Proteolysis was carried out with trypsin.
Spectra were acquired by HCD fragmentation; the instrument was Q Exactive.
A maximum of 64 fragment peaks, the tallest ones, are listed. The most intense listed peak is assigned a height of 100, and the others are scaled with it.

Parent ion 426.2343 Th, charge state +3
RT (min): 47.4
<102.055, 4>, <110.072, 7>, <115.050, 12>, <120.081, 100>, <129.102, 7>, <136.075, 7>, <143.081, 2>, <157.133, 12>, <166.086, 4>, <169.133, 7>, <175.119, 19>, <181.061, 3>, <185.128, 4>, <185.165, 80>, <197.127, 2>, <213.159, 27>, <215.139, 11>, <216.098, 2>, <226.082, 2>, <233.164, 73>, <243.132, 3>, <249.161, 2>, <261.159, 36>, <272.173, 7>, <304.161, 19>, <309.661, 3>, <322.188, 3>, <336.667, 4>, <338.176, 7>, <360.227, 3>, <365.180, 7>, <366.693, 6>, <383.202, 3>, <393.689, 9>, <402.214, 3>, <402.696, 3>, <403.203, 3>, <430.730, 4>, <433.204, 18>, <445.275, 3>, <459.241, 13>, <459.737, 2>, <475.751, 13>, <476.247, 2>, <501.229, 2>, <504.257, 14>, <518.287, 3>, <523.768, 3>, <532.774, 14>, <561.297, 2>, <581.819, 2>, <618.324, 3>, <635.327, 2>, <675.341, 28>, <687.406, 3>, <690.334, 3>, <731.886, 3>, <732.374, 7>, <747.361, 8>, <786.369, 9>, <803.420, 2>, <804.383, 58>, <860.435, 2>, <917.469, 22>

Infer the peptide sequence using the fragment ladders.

Converting the precursor at m/z 426.2343 (3+) to neutral mass gives 1275.681 Da.

Reading from the C-terminal end, the y series starts at water plus a proton (19.018):
y1 175.119: +156.101 = R
y2 304.161: +129.042 = E
y3 433.204: +129.043 = E
y(n) 675.341: +242.137 = a gap that fits E + L/I, or K + N (order open)
y(n) 804.383: +129.042 = E
y(n) 917.469: +113.086 = L/I
MH+ exceeds the last y ion by 359.22, corresponding to a gap (residues unknown)

Beginning at a proton (1.007), read the b ions from the N-terminus:
b2 213.159: +212.152 = a gap that fits L/I + V (order open)
b3 360.227: +147.068 = F

Putting the steps together: [212.152 Da]FLE[242.137 Da]EER. This is not a full sequence. Any L could be I.

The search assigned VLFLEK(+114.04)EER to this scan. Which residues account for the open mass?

212.152 = VL (calculated 212.152)
242.137 = K(+114.04) (calculated 242.138)
The peptide's calculated mass is 1275.682 Da.

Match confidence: 0.99
Ions assigned:
120.081 Imm-F
185.165 a2
233.164 int. LF-CO
804.383 y5
261.159 int. LF
675.341 y4
213.159 b2
917.469 y6
304.161 y2
175.119 y1
433.204 y3
532.774 y7++
459.241 y6++
215.139 int. LE-CO
786.369 y5-H2O
393.689 y5-H2O++
338.176 y4++
102.055 Imm-E
243.132 int. LE
402.696 y5++
523.768 y7-H2O++
360.227 b3
501.229 int. EK(+114.04)E